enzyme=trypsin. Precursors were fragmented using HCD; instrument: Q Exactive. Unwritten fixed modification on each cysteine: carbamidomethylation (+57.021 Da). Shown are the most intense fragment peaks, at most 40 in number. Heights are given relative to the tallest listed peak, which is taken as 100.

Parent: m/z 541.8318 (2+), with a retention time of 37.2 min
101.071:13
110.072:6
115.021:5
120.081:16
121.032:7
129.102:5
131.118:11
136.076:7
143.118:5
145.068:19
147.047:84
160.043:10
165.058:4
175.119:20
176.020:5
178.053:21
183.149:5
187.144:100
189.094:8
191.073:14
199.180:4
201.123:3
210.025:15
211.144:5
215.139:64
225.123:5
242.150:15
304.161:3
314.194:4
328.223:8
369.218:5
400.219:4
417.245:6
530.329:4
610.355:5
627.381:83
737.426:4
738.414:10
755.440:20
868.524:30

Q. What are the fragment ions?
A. Q immonium (101.071), y1 (175.119), internal PI-CO (183.149), a2 (187.144), internal PI (211.144), b2 (215.139), internal LQ (242.150), y2 (304.161), y5^2 (314.194), b3 (328.223), y6-H2O^2 (369.218), y3-NH3 (400.219), y3 (417.245), y4 (530.329), y5-NH3 (610.355), y5 (627.381), y6-H2O (737.426), y6-NH3 (738.414), y6 (755.440), y7 (868.524)

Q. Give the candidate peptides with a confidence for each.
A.
1. TLLQPILER 0.99

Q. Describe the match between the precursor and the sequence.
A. -0.5 ppm, based on a calculated m/z of 541.8320.